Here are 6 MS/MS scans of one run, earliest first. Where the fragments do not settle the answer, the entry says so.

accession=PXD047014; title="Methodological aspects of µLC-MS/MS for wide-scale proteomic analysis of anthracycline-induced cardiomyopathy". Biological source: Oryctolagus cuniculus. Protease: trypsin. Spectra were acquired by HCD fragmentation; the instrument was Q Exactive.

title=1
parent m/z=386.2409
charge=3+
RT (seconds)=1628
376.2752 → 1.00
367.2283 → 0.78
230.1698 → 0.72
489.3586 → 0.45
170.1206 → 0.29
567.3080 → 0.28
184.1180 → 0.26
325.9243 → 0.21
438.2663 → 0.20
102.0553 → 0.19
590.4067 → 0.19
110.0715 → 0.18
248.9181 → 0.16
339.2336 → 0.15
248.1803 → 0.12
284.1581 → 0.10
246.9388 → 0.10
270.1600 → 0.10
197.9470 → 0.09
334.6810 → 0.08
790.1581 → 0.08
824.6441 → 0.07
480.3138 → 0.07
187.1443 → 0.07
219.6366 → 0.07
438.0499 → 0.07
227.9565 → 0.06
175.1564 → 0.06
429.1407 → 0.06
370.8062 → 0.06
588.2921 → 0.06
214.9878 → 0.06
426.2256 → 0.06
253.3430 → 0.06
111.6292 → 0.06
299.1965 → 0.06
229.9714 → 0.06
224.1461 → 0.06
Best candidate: unidentified

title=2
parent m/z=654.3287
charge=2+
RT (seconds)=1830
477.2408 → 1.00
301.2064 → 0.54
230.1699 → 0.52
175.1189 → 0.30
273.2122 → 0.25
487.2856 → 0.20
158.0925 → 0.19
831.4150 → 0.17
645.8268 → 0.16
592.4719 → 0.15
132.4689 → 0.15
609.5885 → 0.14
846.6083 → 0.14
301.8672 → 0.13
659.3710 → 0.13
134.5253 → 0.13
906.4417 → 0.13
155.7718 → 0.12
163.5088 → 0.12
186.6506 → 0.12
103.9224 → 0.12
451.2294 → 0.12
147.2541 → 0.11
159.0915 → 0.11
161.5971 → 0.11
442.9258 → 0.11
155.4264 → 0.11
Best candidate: unknown

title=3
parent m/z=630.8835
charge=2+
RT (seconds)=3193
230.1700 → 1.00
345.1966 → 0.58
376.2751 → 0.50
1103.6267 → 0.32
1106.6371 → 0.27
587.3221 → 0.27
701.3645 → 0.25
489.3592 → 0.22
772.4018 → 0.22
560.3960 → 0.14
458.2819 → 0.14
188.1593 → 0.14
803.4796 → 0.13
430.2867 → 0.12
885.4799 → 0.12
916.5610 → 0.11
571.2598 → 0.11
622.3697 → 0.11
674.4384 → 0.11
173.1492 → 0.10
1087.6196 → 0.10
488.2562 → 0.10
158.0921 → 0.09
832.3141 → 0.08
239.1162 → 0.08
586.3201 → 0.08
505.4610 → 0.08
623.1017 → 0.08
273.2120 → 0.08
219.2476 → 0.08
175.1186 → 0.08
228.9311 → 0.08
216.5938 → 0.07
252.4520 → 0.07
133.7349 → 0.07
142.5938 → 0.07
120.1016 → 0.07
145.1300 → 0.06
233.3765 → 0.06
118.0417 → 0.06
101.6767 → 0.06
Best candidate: (tmt)-DLENALK(tmt)
Reliability: 90%
Labelled peaks:
m/z 230.1700: tag ion
m/z 345.1966: b1
m/z 376.2751: y1
m/z 430.2867: a2
m/z 458.2819: b2
m/z 489.3592: y2
m/z 560.3960: y3
m/z 587.3221: b3
m/z 622.3697: p-NH3++
m/z 674.4384: y4
m/z 701.3645: b4
m/z 772.4018: b5
m/z 803.4796: y5
m/z 885.4799: b6
m/z 916.5610: y6

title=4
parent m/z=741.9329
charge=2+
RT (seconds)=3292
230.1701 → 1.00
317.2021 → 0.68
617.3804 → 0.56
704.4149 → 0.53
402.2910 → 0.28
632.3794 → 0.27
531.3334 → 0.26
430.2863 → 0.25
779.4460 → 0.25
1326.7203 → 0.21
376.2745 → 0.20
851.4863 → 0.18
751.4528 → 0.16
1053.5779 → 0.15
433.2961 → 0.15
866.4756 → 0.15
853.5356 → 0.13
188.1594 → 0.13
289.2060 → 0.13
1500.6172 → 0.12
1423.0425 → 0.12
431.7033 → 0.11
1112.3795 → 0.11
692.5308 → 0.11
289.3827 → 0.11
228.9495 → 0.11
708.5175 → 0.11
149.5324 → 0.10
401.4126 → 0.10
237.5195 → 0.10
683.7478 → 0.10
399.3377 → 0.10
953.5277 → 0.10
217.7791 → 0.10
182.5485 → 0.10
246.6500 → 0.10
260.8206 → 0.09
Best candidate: unknown

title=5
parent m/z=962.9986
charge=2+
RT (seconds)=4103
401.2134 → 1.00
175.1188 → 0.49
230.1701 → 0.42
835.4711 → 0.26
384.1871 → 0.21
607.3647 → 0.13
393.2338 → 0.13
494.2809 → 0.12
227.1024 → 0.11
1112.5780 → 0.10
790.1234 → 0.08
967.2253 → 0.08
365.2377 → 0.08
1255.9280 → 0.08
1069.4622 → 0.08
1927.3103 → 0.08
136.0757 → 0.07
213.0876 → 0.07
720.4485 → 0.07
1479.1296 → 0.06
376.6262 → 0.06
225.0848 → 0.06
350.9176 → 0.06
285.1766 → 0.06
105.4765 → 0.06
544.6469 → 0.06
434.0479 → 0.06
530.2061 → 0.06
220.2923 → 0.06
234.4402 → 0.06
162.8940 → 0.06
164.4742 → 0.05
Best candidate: (tmt)-YTLIDYNISPDPER
Reliability: 99%
Labelled peaks:
m/z 136.0757: imm. Y
m/z 175.1188: y1
m/z 213.0876: internal PD
m/z 227.1024: internal PE
m/z 230.1701: tag ion
m/z 365.2377: a1
m/z 384.1871: y3-NH3
m/z 393.2338: b1
m/z 401.2134: y3
m/z 494.2809: b2
m/z 607.3647: b3
m/z 720.4485: b4
m/z 835.4711: b5
m/z 1112.5780: b7

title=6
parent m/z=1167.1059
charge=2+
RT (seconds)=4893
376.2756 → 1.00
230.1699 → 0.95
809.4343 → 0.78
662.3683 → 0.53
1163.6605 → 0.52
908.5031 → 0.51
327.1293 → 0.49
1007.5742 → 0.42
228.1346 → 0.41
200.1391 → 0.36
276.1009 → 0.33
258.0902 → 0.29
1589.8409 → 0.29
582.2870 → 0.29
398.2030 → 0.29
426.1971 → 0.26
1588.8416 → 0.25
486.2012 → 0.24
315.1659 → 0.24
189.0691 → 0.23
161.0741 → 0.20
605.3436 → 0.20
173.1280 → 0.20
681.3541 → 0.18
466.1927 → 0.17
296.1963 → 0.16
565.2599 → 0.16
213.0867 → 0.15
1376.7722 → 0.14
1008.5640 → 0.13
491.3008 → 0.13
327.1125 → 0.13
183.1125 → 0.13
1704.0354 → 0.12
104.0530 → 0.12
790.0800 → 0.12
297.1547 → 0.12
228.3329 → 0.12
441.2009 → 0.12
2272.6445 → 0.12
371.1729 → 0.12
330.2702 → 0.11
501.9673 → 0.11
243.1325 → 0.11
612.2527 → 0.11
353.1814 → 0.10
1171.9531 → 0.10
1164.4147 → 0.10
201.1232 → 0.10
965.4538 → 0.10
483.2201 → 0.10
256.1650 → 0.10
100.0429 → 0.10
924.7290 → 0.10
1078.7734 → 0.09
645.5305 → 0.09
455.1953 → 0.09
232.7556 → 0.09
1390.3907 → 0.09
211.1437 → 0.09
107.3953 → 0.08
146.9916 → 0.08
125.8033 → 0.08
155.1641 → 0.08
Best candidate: no reliable match